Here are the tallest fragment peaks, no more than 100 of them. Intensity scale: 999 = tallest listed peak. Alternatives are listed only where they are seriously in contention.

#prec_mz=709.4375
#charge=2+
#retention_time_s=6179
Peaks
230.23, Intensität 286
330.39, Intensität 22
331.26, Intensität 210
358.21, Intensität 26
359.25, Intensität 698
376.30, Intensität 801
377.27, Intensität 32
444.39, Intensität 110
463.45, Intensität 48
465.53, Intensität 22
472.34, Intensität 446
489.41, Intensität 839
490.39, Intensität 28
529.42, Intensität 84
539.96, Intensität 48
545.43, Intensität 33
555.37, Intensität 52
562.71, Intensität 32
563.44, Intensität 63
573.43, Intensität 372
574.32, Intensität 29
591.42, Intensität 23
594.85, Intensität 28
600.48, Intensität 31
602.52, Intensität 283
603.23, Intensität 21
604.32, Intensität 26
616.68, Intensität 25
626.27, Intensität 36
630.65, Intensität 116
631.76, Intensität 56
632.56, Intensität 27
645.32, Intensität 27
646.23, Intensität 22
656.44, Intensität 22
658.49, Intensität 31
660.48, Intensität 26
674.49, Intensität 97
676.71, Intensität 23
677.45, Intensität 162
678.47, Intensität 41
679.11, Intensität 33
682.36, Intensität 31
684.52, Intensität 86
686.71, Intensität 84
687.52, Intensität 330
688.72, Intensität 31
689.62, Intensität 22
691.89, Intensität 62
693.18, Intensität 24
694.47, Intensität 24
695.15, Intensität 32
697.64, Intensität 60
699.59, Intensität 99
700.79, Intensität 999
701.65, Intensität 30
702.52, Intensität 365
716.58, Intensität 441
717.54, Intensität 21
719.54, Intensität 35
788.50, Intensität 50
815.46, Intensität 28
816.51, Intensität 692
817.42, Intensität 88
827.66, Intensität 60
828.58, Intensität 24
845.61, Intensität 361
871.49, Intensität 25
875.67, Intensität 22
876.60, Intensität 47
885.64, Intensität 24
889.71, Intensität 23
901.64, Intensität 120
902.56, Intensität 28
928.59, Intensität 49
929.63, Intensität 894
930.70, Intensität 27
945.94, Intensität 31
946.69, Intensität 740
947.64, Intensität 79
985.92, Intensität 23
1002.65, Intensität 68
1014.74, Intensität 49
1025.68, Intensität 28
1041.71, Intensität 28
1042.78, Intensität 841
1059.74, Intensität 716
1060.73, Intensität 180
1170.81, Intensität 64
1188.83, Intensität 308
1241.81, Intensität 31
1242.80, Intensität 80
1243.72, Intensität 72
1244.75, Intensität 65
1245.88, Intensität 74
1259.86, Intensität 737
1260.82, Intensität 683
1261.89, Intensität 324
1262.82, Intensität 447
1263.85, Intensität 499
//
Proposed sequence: (+229.16)-ELTENILK(+229.16), near certain, 99%
Chemical formula: C58[13C]8H114N12[15N]2O19
Precursor error: +0.8 ppm
Backbone bonds with an ion: 7 of 7
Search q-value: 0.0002
Source protein: Integrator complex subunit 8 (INTS8, Q75QN2)
Position in protein: 182-189
Species: Homo sapiens
Measured neutral mass: 1416.860 Da
Labelled peaks: 331.26 a1 | 359.25 b1 | 376.30 y1 | 377.27 y1 M+1 | 444.39 a2 | 472.34 b2 | 489.41 y2 | 490.39 y2 M+1 | 545.43 a3 | 555.37 b3-H2O | 573.43 b3 | 574.32 b3 M+1 | 602.52 y3 | 674.49 a4 | 684.52 b4-H2O | 699.59 y4-NH3 | 700.79 precursor-H2O^2 | 702.52 b4 | 716.58 y4 | 717.54 y4 M+1 | 788.50 a5 | 816.51 b5 | 817.42 b5 M+1 | 827.66 y5-H2O | 845.61 y5 | 901.64 a6 | 928.59 y6-H2O | 929.63 b6 | 930.70 b6 M+1 | 946.69 y6 | 947.64 y6 M+1 | 1025.68 b7-NH3 | 1041.71 y7-H2O | 1042.78 b7 | 1059.74 y7 | 1060.73 y7 M+1

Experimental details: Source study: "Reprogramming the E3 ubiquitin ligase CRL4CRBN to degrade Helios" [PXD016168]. The sample was taken from Homo sapiens. Urea lysis, reduction/alkylation, methanol/chloroform precipitation, LysC/trypsin digestion, TMT 11-plex labelling, high-pH reversed-phase fractionation into 24 pooled fractions; nanoLC 190 min gradient on Orbitrap Fusion Lumos. The sample: run type: fraction series; strain: Jurkat; material: cells; health: T-cell acute lymphoblastic leukemia cell line; time: 4 hours; tmt channels: vehicle (DMSO) x3, ALV1 1 µM, ALV2 1 µM; fraction: 18. Cleaved with trypsin. The fragmentation method was CID, and the measurements were made on Orbitrap Fusion Lumos. Fragment tolerance: 0.5 m/z.